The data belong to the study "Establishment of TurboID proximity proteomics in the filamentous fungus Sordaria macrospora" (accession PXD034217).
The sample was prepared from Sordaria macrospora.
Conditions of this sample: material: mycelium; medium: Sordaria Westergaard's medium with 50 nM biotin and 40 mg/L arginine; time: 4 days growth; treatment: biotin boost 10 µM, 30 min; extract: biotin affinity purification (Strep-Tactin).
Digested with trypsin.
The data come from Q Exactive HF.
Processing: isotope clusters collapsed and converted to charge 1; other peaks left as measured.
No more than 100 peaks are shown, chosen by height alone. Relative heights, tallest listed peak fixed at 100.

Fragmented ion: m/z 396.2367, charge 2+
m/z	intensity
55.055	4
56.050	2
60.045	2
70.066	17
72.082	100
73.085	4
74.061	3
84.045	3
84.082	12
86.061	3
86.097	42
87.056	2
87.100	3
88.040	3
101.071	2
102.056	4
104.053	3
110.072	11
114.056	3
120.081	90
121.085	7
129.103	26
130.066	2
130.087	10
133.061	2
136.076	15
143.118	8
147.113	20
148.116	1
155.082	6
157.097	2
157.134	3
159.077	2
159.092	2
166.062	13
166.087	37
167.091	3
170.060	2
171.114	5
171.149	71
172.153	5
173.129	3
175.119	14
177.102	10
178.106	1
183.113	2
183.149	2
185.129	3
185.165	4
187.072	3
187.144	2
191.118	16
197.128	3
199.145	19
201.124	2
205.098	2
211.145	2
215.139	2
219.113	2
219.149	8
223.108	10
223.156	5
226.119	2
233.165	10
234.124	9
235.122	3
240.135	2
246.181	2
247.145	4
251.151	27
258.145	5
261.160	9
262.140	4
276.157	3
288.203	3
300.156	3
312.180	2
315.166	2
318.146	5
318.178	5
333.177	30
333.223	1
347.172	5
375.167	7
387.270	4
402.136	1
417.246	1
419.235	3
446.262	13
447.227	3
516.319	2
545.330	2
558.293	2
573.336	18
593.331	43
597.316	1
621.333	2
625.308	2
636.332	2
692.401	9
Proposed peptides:
1. VVFLGEK - high
Chemical formula: C38H62N8O10
Theoretical neutral mass: 790.4589 Da
Cleavages seen: 6 of 6
From protein: Presequence protease, mitochondrial (SMACR_03968, A0A8S9A362)
Species: Sordaria macrospora
Observed mass: 790.459 Da
Order taken from the database: none
Peak assignments:
ion	m/z
imm(V)	72.082
imm(F)	120.081
a2	171.149
y5	593.331
imm(L/I)	86.097
y3	333.177
y1-H2O	129.103
y1	147.113
b2	199.145
y4	446.262
imm(K-NH3)	84.082
FL-CO internal	233.165
y1-NH3	130.087
y6	692.401
FL internal	261.160
VF-CO internal	219.149
LG-CO internal	143.118
imm(F) isotope	121.085
y2-H2O	258.145
a2 isotope	172.153
LG internal	171.114
imm(V) isotope	73.085
VF internal	247.145
imm(E)	102.056
y2	276.157
GE internal	187.072
LGE internal	300.156
imm(E-H2O)	84.045
FLGE internal	447.227
imm(L/I) isotope	87.100
y3-H2O	315.166
GE-CO internal	159.077
b5	516.319
y1 isotope	148.116